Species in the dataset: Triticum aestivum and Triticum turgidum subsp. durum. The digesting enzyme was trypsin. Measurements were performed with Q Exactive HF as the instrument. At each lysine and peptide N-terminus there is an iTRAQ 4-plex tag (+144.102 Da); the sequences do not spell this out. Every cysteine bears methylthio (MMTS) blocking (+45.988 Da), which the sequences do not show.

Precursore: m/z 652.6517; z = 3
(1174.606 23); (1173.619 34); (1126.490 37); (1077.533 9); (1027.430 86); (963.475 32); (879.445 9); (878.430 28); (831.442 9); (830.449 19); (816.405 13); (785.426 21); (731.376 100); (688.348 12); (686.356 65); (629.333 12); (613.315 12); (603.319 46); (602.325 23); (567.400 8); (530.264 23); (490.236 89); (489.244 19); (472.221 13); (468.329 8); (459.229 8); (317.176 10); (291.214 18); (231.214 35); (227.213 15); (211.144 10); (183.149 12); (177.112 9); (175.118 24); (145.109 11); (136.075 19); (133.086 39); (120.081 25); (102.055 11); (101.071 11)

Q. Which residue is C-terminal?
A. Residue: arginine (R).

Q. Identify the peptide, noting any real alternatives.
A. GSSNLQVVCFEINAER - high, 99%

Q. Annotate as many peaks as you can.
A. b6 731.376, b4 490.236, y8 1027.430, b5 603.319, y9 1126.490, y7 878.430, imm F 120.081, y1 175.118, y5 602.325, b7 830.449, y4 489.244, b4-H2O 472.221, imm Q 101.071, intact tag 145.109, imm E 102.055

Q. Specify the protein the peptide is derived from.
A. Cupin type-1 domain-containing protein (TRITD_4Bv1G004760, A0A9R0W6U3, Triticum turgidum), residues 518 to 533 (shared; other genes: 6).